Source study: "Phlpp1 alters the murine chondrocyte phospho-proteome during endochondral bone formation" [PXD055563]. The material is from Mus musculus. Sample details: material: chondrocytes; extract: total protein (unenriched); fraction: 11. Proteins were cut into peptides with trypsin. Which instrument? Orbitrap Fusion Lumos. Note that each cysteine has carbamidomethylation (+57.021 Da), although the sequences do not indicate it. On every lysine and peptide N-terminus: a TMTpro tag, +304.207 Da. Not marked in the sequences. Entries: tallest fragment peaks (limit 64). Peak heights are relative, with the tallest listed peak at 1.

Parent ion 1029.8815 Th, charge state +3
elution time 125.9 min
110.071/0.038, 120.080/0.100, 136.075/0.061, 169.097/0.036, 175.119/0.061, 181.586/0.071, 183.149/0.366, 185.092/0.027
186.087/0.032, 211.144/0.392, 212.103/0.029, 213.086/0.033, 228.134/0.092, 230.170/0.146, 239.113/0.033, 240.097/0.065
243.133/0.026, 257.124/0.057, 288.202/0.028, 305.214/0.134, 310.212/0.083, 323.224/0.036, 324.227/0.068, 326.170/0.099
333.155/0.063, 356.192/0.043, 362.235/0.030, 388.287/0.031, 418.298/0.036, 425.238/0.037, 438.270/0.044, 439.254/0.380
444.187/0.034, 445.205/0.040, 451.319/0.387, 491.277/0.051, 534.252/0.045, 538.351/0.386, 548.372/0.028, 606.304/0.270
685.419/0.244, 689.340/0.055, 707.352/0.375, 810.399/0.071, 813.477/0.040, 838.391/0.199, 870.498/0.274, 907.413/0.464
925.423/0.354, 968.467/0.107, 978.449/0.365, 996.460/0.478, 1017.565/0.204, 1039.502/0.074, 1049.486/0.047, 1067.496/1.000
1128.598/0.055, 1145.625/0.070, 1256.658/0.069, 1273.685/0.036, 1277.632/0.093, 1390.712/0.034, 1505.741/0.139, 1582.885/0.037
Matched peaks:
451.319  y1
538.351  y2
685.419  y3
813.477  y4
870.498  y5
1017.565  y6
1145.625  y7
1273.685  y8
1582.885  y11
362.235  b1
491.277  b2
606.304  b3
707.352  b4
838.391  b5
925.423  b6
996.460  b7
1067.496  b8
1277.632  b10
1390.712  b11
1505.741  b12
1128.598  y7-17
1256.658  y8-17
689.340  b4-18
907.413  b6-18
978.449  b7-18
1049.486  b8-18
810.399  a5
968.467  a7
1039.502  a8
169.097  internal AP
183.149  internal PL-28
185.092  internal DP-28
186.087  internal GQ
211.144  internal PL
213.086  internal DP
228.134  internal VQ
257.124  internal QQ
310.212  internal PIV
324.227  internal PLL
326.170  internal LDP
333.155  internal QFG
356.192  internal VQQ
425.238  internal DPIV
438.270  internal PIVQ
439.254  internal PLLD
120.080  imm F
305.214  whole tag
Proposed peptide: GEDTMSAAPLLDPIVQQFGQFSK
How sure: firm
Could also be: none
Modified residues: only the fixed ones | Formula: C126[13C]14H221N29[15N]4O42S | Error: -0.5 ppm | Bonds covered: 19 of 22 | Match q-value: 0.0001 | Protein's organism: Mus musculus | Neutral mass: 3086.623 Da | Stretches of unproven order: P9-L10, P13-V15